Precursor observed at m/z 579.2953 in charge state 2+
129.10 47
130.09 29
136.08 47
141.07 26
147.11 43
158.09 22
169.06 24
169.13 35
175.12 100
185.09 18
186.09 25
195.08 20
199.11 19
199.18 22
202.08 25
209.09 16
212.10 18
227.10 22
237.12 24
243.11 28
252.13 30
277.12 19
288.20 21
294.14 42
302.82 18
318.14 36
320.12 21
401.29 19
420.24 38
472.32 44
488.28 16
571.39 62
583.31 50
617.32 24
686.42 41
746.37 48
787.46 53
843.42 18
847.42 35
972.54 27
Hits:
1. NPVTYYSSVK	0.99
Precursor error: -0.3 ppm
Intensity explained: 33%
Bonds covered: 6 of 9
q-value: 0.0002
Protein's organism: Proteus mirabilis
Measured neutral mass: 1156.576 Da
Residues the ladder does not order: N1-P2, S7-V9
Explained peaks: {"y1-H2O": 129.10, "y1-NH3": 130.09, "immonium Y": 136.08, "y1": 147.11, "b2-NH3": 195.08, "b2": 212.10, "b3-NH3": 294.14, "y4": 420.24, "y5": 583.31, "y6": 746.37, "y7": 847.42}

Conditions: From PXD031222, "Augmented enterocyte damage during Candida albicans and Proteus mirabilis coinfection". The study covers Candida albicans and Proteus mirabilis HI4320. Sample conditions: strain: HI4320; medium: KBM cell culture medium; treatment: none (unconditioned medium); time: 5 h. The proteins underwent trypsin digestion. The instrument used was Q Exactive HF.